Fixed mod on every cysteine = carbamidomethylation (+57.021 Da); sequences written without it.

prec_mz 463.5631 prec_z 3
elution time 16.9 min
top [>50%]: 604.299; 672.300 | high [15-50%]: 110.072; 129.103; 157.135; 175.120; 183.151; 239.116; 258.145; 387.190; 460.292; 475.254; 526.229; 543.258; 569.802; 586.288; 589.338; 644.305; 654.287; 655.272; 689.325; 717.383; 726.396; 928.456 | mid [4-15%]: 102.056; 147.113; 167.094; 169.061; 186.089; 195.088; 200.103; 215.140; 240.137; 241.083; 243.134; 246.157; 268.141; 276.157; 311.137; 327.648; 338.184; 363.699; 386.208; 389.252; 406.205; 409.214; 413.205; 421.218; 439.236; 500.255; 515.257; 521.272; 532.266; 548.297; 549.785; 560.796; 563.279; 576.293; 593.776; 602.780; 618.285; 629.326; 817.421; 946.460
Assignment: ALEEEKANEEAR
Confidence in the match: 98%
Close rivals: none in contention
Mods: none
Molecular formula: C56H93N17O24
Mass error: +6.9 ppm
Share of listed intensity explained: 28%
Backbone bonds with an ion: 7 of 11
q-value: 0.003
Precursor neutral mass: 1387.667 Da
Residues whose order the peaks leave open: A1-L2, N8-E10
Ion assignments:
imm. E	102.056
a2	157.135
y1	175.120
y2	246.157
internal EEK	387.190
y7^2	409.214
y10-H2O^2	593.776
y10^2	602.780
y5	618.285
y6-NH3	672.300
y6	689.325
y7	817.421
y8-H2O	928.456
y8	946.460
Likely interfering peptide: QREEEIEAQEK (3+), giving y1 147.113, y2 276.157, y4 475.254, b4 543.258, y5 604.299, y6 717.383

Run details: Digestion was done with trypsin. For these measurements the instrument was Orbitrap Fusion Lumos and fragmentation was done by HCD.